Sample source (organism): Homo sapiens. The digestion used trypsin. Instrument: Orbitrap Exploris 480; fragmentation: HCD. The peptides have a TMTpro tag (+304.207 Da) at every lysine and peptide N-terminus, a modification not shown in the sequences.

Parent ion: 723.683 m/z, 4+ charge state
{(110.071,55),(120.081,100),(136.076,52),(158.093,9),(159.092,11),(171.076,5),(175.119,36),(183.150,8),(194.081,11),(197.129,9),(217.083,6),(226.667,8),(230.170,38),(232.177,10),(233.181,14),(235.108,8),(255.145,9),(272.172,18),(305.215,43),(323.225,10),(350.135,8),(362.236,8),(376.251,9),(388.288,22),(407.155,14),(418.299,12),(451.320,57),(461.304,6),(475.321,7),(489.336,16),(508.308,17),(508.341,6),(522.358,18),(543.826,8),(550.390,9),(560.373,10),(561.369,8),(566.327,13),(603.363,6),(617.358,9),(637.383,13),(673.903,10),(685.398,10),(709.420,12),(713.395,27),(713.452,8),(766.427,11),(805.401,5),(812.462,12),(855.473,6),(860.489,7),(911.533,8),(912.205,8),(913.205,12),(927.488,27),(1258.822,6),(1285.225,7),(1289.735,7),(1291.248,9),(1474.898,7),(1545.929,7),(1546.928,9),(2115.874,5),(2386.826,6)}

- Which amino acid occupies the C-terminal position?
  Arginine, i.e. R.

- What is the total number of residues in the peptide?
  It has 17 residues.

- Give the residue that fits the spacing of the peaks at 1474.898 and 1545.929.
  The interval measures 71.031 and matches alanine (A), residue mass 71.037.

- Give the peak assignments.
  175.12	y1
272.17	y2
1258.82	y8
1474.90	y10
1545.93	y11
508.31	b3++
543.83	b4++
617.36	b5++
673.90	b6++
709.42	b7++
158.09	y1-NH3
255.15	y2-NH3
350.14	internal-YDA
120.08	imm. F
136.08	imm. Y
305.22	cleaved tag
1546.93	y11 M+1

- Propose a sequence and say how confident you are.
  {"KYDAFLASESLIKQIPR": "99%"}

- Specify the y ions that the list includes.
  y1, y2, y8, y10 and y11.

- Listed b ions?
  b3, b4, b5, b6 and b7.